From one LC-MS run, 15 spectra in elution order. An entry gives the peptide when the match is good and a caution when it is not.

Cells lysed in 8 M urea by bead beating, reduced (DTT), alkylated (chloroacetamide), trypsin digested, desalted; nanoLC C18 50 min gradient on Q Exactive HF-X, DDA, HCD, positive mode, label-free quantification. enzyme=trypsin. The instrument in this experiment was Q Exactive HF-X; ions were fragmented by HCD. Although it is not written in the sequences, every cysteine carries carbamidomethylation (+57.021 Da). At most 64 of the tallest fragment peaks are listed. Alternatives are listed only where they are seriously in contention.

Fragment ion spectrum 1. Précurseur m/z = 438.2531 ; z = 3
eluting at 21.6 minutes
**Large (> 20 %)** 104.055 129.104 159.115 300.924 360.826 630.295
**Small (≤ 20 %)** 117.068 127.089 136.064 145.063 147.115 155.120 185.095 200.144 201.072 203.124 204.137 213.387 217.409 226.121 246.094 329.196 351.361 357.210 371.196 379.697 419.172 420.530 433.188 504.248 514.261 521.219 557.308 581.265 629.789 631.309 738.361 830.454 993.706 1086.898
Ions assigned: no assignments
Proposed sequence: no reliable match

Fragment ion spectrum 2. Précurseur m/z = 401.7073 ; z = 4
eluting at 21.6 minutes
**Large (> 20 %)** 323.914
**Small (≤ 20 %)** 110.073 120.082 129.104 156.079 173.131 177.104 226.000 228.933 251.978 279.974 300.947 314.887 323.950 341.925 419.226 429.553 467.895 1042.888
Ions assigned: no assignments
Proposed sequence: no reliable match

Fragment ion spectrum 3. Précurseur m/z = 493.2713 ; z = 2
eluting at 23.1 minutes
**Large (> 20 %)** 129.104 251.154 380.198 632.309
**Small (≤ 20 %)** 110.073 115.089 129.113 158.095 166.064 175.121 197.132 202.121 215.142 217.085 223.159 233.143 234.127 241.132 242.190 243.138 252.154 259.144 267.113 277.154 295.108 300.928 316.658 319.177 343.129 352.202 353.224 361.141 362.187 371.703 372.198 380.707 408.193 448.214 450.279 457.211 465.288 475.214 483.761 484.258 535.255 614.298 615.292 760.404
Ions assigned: no assignments
Proposed sequence: not identified

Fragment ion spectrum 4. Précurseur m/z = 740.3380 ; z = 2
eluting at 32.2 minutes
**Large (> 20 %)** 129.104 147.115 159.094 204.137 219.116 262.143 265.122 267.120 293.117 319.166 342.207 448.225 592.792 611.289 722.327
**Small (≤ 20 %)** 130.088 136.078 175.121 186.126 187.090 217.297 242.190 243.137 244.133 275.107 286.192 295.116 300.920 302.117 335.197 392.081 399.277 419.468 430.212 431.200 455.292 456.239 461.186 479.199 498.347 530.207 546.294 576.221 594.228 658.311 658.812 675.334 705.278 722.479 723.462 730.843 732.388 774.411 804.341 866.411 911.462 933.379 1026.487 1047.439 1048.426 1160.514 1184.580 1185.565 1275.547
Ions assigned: no assignments
Proposed sequence: no peptide assigned

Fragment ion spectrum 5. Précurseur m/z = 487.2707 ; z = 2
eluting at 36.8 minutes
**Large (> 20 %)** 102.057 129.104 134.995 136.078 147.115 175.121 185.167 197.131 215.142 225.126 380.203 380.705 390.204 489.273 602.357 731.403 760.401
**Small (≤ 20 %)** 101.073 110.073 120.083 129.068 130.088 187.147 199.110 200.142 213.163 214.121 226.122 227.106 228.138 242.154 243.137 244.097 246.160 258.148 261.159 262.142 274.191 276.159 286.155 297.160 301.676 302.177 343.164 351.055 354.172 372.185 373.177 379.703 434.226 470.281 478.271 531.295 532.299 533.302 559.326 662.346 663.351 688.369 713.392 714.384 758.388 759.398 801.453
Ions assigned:
* 147.115 = y1+
* 276.159 = y2+
* 390.204 = y3+
* 489.273 = y4+
* 602.357 = y5+
* 731.403 = y6+
* 243.137 = b2+
* 372.185 = b3+
* 129.104 = y1-H2O+
* 130.088 = y1-NH3+
* 258.148 = y2-H2O+
* 373.177 = y3-NH3+
* 713.392 = y6-H2O+
* 225.126 = b2-H2O+
* 354.172 = b3-H2O+
* 102.057 = a1+
* 215.142 = a2+
* 185.167 = IV-CO internal
* 213.163 = IV internal
* 214.121 = VN internal
* 244.097 = NE internal
* 343.164 = VNE internal
Proposed sequence: EIEIVNEK [almost certain, 98%]

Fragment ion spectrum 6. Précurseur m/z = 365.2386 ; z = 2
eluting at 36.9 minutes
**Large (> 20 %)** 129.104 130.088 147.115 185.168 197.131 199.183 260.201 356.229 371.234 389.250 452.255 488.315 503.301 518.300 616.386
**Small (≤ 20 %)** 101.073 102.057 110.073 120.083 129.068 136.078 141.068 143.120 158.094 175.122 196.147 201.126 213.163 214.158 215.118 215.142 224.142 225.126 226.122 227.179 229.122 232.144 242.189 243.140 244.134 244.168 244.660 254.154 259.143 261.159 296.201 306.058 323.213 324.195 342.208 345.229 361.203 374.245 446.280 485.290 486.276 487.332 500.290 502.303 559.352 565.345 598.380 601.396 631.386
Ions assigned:
* 175.122 = y1+
* 232.144 = y2+
* 345.229 = y3+
* 446.280 = y4+
* 503.301 = y5+
* 616.386 = y6+
* 227.179 = b2+
* 158.094 = y1-NH3+
* 215.118 = y2-NH3+
* 485.290 = y5-H2O+
* 486.276 = y5-NH3+
* 598.380 = y6-H2O+
* 199.183 = a2+
Proposed sequence: ILGTIGR [almost certain, 98%]

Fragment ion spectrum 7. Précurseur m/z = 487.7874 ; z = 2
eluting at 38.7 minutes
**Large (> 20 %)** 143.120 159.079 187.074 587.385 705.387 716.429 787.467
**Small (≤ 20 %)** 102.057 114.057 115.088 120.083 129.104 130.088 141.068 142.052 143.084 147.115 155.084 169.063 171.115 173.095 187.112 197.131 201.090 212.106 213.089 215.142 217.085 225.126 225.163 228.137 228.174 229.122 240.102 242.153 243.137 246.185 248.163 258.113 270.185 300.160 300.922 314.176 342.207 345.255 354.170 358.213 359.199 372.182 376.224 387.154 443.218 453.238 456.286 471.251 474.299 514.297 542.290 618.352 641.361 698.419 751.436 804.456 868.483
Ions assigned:
* 147.115 = y1+
* 248.163 = y2+
* 376.224 = y3+
* 618.352 = y5+
* 705.387 = y6+
* 804.456 = y7+
* 171.115 = b2+
* 270.185 = b3+
* 129.104 = y1-H2O+
* 130.088 = y1-NH3+
* 358.213 = y3-H2O+
* 359.199 = y3-NH3+
* 143.120 = a2+
* 102.057 = imm. E
Proposed sequence: GLVSEIQTK [highly likely, 90%]
Likely also present: DAAEIEVVK, 2+, precursor 487.27. Ions: b2+ 187.074, y2+ 246.185, b3+ 258.113, y3+ 345.255, b4+ 387.154, y4+ 474.299, y5+ 587.385, y6+ 716.429, y7+ 787.467

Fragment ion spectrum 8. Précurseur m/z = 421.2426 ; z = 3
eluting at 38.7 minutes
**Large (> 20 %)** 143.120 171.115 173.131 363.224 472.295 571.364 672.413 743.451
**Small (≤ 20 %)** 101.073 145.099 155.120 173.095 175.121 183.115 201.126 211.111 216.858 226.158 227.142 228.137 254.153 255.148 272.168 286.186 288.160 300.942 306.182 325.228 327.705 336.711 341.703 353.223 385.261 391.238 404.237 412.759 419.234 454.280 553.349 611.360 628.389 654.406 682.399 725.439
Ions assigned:
* 175.121 = y1+
* 385.261 = y3+
* 472.295 = y4+
* 571.364 = y5+
* 286.186 = y5++
* 255.148 = y2-NH3+
* 454.280 = y4-H2O+
* 228.137 = y4-NH3++
* 553.349 = y5-H2O+
* 101.073 = imm. Q
Proposed sequence: TKQTTMVSLPR [highly likely, 85%]

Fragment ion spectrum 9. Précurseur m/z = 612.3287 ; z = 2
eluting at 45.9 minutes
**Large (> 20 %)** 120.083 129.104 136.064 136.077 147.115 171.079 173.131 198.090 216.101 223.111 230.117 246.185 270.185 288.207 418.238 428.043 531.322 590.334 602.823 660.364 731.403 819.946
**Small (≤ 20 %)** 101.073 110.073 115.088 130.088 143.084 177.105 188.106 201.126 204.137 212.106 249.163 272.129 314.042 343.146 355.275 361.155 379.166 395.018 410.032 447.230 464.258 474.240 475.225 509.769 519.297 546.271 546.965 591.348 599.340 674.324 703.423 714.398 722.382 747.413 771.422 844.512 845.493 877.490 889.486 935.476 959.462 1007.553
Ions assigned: no assignments
Proposed sequence: no confident match

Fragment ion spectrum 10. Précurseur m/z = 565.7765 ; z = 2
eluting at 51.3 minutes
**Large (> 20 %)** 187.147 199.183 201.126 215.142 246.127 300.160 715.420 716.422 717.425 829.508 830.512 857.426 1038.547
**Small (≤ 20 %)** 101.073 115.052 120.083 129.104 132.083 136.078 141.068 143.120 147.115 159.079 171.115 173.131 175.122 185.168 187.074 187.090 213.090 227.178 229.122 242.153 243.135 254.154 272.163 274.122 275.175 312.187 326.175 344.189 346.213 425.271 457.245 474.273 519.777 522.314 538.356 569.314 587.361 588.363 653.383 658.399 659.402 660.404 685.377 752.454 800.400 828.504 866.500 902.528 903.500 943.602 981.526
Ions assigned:
* 175.122 = y1+
* 522.314 = y4+
* 685.377 = y5+
* 800.400 = y6+
* 857.426 = y7+
* 274.122 = b2+
* 246.127 = a2+
* 120.083 = imm. F
* 136.078 = imm. Y
Proposed sequence: SWGDYFVTR [more likely than not, 80%]

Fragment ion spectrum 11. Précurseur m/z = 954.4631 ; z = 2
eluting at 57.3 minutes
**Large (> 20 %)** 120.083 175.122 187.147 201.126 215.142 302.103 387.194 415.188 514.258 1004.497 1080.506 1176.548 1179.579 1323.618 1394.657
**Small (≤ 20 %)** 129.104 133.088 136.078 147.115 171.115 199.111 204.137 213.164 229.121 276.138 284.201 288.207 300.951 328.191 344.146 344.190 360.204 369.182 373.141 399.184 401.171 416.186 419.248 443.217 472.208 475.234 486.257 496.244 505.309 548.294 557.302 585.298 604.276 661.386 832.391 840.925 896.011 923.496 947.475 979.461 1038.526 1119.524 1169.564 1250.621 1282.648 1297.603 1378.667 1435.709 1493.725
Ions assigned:
* 175.122 = y1+
* 288.207 = y2+
* 419.248 = y3+
* 548.294 = y4+
* 661.386 = y5+
* 947.475 = y8+
* 1004.497 = y9+
* 1119.524 = y10+
* 1176.548 = y11+
* 1323.618 = y12+
* 1394.657 = y13+
* 1493.725 = y14+
* 302.103 = b3+
* 415.188 = b4+
* 514.258 = b5+
* 585.298 = b6+
* 496.244 = b5-H2O+
* 387.194 = a4+
* 557.302 = a6+
* 171.115 = VA internal
* 201.126 = DI-CO internal
* 213.164 = IV internal
* 229.121 = DI internal
* 276.138 = AFG internal
* 284.201 = IVA internal
* 328.191 = DIV internal
* 443.217 = DDIV internal
* 472.208 = NDLE internal
* 120.083 = imm. F
Proposed sequence: ADDIVAFGDGGNDLEMLR [almost certain, 99%]
Likely also present: TLEEGQAVTFEVEDGQR, 2+, precursor 954.47. Ions: b2+ 215.142, y3+ 360.204, y4+ 475.234, y5+ 604.276, y7+ 832.391, y8+ 979.461, y9+ 1080.506, y10+ 1179.579, y11+ 1250.621, y13+ 1435.709

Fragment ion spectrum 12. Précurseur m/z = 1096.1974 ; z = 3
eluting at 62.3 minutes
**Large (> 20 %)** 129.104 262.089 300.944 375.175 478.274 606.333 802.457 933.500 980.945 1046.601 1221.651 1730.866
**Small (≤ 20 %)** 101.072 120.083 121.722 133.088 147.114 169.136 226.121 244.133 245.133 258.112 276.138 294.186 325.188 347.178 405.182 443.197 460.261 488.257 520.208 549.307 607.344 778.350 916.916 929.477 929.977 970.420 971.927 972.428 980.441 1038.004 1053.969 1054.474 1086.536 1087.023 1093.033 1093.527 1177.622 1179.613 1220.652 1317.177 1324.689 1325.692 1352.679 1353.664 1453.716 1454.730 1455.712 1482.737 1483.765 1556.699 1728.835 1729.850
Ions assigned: no assignments
Proposed sequence: none found

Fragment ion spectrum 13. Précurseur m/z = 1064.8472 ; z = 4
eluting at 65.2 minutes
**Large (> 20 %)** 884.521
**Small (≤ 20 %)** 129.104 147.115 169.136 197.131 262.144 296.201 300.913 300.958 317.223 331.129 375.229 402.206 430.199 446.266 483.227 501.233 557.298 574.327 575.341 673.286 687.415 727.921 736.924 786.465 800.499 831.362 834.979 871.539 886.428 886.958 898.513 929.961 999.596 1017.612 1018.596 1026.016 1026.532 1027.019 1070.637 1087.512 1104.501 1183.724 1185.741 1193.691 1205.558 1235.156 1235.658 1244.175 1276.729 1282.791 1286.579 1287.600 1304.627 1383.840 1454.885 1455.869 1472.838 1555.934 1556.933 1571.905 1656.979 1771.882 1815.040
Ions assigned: no assignments
Proposed sequence: no reliable match

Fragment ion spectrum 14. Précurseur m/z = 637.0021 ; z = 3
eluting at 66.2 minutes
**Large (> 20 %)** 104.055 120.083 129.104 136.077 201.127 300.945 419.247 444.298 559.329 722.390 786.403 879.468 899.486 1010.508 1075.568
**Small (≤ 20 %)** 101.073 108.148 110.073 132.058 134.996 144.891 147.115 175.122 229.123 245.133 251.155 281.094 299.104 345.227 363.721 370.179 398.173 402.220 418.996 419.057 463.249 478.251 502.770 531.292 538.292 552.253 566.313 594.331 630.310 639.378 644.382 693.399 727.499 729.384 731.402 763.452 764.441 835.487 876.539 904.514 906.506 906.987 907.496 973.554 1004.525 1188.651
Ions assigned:
* 175.122 = y1+
* 419.247 = y3+
* 566.313 = y4+
* 729.384 = y5+
* 786.403 = y6+
* 899.486 = y7+
* 251.155 = b2+
* 594.331 = b5+
* 693.399 = b6+
* 764.441 = b7+
* 879.468 = b8+
* 1010.508 = b9+
* 402.220 = y3-NH3+
* 201.127 = TV internal
* 245.133 = ML internal
* 104.055 = imm. M
* 110.073 = imm. H
* 120.083 = imm. F
* 136.077 = imm. Y
Proposed sequence: LHIETVADMLGYFPFR [almost certain, 99%]

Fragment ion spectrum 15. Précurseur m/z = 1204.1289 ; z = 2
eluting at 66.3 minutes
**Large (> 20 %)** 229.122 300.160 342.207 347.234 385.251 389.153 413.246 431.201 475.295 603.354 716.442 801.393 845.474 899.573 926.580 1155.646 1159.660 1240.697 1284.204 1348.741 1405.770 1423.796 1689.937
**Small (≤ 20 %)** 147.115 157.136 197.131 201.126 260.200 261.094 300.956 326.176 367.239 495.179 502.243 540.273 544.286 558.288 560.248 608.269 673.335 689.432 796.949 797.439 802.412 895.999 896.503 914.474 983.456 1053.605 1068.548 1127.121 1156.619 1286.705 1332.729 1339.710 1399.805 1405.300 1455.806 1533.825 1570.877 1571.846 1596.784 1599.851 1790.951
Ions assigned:
* 147.115 = y1+
* 260.200 = y2+
* 475.295 = y5+
* 603.354 = y6+
* 716.442 = y7+
* 926.580 = y9+
* 1423.796 = y14+
* 1570.877 = y15+
* 229.122 = b2+
* 342.207 = b3+
* 558.288 = b5+
* 983.456 = b8+
* 540.273 = b5-H2O+
* 201.126 = a2+
* 326.176 = DIP internal
* 495.179 = SEYD internal
Proposed sequence: DLLSEYDFPGDDIPIIQGSALK at M+1 [highly likely, 90%]